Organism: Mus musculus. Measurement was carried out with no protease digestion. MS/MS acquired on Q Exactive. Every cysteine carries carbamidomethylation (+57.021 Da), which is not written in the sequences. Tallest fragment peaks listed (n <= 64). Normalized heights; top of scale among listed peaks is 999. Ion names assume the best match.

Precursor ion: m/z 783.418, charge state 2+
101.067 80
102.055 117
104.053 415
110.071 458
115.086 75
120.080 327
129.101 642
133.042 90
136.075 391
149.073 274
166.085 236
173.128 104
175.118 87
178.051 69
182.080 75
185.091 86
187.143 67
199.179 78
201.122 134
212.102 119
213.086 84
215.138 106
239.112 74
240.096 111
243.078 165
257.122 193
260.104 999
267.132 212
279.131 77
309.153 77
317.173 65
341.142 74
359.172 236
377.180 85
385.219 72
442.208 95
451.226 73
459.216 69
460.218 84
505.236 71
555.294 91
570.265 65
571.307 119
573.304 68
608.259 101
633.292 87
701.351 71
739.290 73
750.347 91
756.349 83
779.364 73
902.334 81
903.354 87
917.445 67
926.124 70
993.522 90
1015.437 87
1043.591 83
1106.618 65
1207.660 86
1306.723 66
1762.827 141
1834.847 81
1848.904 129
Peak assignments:
- Imm-M, 104.053
- Imm-F, 120.080
- y1, 166.085
- b2-NH3, 243.078
- b2, 260.104
- y2, 267.132
- b3, 359.172
- y3-H2O, 377.180
- b4-H2O, 442.208
- b4, 460.218
- y4-H2O, 505.236
- b5-H2O, 555.294
- b5, 573.304
- y5-H2O, 633.292
- y8, 993.522
- b9, 1043.591
- y9, 1106.618
- y10, 1207.660
- y11, 1306.723
Best hit: MQVTLKTLQQQTF
Probability: 90%
PTMs: none
Monoisotopic mass: 1564.8283 Da
Backbone bonds with an ion: 7 of 12
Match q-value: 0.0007
Protein match: UV excision repair protein RAD23 homolog B (Rad23b, P54728)
Protein positions: 1-13
Observed mass: 1564.821 Da
Order taken from the database: M1-Q2, K6-Q9